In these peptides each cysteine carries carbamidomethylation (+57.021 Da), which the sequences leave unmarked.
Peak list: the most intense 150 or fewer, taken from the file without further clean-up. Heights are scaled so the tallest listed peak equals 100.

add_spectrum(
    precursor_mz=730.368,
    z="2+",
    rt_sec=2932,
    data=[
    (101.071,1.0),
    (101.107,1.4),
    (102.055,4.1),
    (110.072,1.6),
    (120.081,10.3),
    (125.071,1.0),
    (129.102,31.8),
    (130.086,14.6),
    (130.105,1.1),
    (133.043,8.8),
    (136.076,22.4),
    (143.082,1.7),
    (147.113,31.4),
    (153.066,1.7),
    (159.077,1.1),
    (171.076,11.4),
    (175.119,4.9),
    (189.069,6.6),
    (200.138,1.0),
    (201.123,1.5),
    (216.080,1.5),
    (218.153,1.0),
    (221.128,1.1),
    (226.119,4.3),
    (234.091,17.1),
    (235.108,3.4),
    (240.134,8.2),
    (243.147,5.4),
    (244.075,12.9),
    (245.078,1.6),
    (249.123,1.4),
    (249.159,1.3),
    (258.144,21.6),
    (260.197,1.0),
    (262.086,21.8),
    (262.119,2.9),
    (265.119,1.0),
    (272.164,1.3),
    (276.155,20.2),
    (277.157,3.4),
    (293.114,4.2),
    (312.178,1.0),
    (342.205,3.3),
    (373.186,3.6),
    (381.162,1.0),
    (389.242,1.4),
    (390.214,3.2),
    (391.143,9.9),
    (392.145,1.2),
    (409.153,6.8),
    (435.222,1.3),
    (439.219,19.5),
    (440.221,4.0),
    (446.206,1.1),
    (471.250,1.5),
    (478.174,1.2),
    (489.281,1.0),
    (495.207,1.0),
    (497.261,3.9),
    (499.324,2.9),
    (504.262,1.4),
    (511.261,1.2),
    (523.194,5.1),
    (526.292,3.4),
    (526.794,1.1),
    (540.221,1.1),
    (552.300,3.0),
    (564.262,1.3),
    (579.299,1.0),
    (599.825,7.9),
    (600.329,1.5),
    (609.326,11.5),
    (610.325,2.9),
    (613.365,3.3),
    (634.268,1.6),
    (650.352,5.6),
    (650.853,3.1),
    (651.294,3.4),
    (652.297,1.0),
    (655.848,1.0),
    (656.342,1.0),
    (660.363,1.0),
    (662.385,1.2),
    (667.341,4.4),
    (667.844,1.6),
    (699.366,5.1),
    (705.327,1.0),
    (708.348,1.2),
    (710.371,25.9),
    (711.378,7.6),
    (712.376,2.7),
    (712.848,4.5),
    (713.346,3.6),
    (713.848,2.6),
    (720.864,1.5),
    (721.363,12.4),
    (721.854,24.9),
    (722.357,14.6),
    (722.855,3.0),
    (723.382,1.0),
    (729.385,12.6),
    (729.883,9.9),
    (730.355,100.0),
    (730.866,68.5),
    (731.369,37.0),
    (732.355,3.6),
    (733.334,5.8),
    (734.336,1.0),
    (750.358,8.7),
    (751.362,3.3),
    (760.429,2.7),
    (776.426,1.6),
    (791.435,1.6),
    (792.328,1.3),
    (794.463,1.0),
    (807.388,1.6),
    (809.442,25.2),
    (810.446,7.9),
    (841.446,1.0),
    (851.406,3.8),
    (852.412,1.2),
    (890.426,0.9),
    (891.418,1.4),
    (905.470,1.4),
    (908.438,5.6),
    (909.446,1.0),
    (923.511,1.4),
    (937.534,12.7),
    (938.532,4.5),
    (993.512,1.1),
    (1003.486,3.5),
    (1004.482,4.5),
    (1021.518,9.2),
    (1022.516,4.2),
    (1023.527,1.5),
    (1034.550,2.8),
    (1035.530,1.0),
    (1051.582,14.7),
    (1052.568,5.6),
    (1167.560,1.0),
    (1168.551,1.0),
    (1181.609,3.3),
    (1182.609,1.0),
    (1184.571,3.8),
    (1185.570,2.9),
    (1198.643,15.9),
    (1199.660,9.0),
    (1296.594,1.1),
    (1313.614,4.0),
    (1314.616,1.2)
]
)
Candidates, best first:
1. CTFNKVTGLYEK (confidence 99%)
Molecular formula: C65H102N16O20S
Calculated monoisotopic mass: 1458.7177 Da
Cleavages seen: 11 of 11
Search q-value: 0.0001
Source protein: Calcium-activated chloride channel regulator 1 (CLCA1, A8K7I4)
Residues the ladder does not order: none
Fragment matches:
- y1+, 147.113
- y2+, 276.155
- y3+, 439.219
- y4+, 552.300
- y5+, 609.326
- y6+, 710.371
- y7+, 809.442
- y8+, 937.534
- y9+, 1051.582
- y9++, 526.292
- y10+, 1198.643
- y10++, 599.825
- y11++, 650.352
- b2+, 262.086
- b3+, 409.153
- b4+, 523.194
- b5+, 651.294
- b6+, 750.358
- b7+, 851.406
- b8+, 908.438
- b9+, 1021.518
- b9++, 511.261
- b10+, 1184.571
- b11+, 1313.614
- y1-H2O+, 129.102
- y1-NH3+, 130.086
- y2-H2O+, 258.144
- y7-H2O+, 791.435
- y9-NH3+, 1034.550
- y10-NH3+, 1181.609
- b2-H2O+, 244.075
- b3-H2O+, 391.143
- b5-NH3+, 634.268
- b6-H2O+, 732.355
- b6-NH3+, 733.334
- b8-H2O+, 890.426
- b8-NH3++, 446.206
- b9-H2O+, 1003.486
- b9-NH3+, 1004.482
- b10-NH3+, 1167.560
- b11-NH3+, 1296.594
- a1+, 133.043
- a2+, 234.091
- a3+, 381.162
- a9+, 993.512
- precursor-H2O++, 721.363
- precursor-NH3++, 721.854
- internal TG, 159.077
- internal VT, 201.123
- internal TF-CO, 221.128
- internal NK, 243.147
- internal TF, 249.123
- internal FN, 262.119
- internal YE-CO, 265.119
- internal YE, 293.114
- internal FNK, 390.214
- internal TGLY, 435.222
- internal FNKV, 489.281
- K immonium, 101.107
- E immonium, 102.055
- F immonium, 120.081
- Y immonium, 136.076
- y1-H2O+ M+1, 130.105
- b2-H2O+ M+1, 245.078
- y2+ M+1, 277.157
- b3-H2O+ M+1, 392.145
- y3+ M+1, 440.221
- y9++ M+1, 526.794
- y10++ M+1, 600.329
- y5+ M+1, 610.325
- y11++ M+1, 650.853
- b5+ M+1, 652.297
- y6+ M+1, 711.378
- y6+ M+2, 712.376
- precursor-NH3++ M+1, 722.357
- precursor-NH3++ M+2, 722.855
- b6-NH3+ M+1, 734.336
- b6+ M+1, 751.362
- y7+ M+1, 810.446
- b7+ M+1, 852.412
- b8+ M+1, 909.446
- y8+ M+1, 938.532
- b9+ M+1, 1022.516
- b9+ M+2, 1023.527
- y10-NH3+ M+1, 1182.609
- b10+ M+1, 1185.570
- b11+ M+1, 1314.616

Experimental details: The enzyme used for digestion was trypsin.